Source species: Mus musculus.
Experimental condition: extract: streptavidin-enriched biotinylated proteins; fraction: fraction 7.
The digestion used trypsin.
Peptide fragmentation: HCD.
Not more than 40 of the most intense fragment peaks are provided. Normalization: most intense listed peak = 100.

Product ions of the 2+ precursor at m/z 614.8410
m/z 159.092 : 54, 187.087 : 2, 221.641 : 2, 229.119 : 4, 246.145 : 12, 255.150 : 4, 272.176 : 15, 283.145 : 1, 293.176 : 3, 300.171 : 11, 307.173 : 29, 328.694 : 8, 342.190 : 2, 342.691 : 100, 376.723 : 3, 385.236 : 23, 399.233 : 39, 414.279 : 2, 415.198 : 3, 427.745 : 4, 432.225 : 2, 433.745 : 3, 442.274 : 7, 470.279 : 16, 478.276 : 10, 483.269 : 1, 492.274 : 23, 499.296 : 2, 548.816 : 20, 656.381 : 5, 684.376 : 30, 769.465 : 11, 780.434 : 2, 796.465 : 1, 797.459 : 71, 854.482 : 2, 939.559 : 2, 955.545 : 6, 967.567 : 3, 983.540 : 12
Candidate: (+304.21)-HGNALWLN, 0.99
PTMs: a TMTpro tag on the N-terminus
Elemental formula: C50[13C]7H86N14[15N]2O14
Calculated mass: 1227.6685 Da
Precursor error: -0.9 ppm
Share of listed intensity explained: 78%
Bond coverage: 6 of 7
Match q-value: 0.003
Fragment annotation:
  246.15 y2
  432.23 y3
  442.27 b1
  499.30 b2
  684.38 b4
  342.69 b4 2+
  797.46 b5
  399.23 b5 2+
  983.54 b6
  492.27 b6 2+
  548.82 b7 2+
  229.12 y2-NH3
  415.20 y3-NH3
  780.43 b5-NH3
  483.27 b6-H2O 2+
  414.28 a1
  656.38 a4
  769.47 a5
  955.55 a6
  272.18 int LW-CO
  300.17 int LW
  159.09 Imm-W